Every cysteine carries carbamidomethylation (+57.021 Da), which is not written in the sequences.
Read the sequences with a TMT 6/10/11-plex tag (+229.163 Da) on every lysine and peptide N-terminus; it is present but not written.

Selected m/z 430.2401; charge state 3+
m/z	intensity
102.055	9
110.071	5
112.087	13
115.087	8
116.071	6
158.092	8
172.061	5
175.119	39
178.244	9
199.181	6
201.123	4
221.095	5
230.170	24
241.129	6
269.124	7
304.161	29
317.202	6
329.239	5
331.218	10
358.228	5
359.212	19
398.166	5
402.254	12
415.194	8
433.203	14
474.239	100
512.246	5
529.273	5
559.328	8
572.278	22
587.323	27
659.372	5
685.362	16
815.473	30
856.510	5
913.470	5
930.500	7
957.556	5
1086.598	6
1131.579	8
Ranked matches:
1) EDLIREER (very high, 99%)
Modifications: only the fixed ones; Elemental formula: C51[13C]4H94N15[15N]O19; Calculated monoisotopic mass: 1287.6986 Da; Precursor mass error: -0.1 ppm; Matched intensity: 75%; Bonds covered: 6 of 7; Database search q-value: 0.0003; Organism: Homo sapiens; Neutral mass: 1287.698 Da
Annotation: imm(E) at 102.055; imm(R-17) at 112.087; y1-17 at 158.092; y1 at 175.119; whole tag at 230.170; y2 at 304.161; a1 at 331.218; b1 at 359.212; y3-18 at 415.194; y3 at 433.203; b2 at 474.239; a3 at 559.328; y4-17 at 572.278; b3 at 587.323; y5-17 at 685.362; y6 at 815.473; b5 at 856.510; y7-17 at 913.470; y7 at 930.500

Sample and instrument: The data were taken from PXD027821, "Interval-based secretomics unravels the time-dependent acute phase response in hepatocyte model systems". The material is from Homo sapiens. Sample details: material: secretome (cell culture supernatant). Protease: trypsin. Tandem mass spectra were obtained on Q Exactive.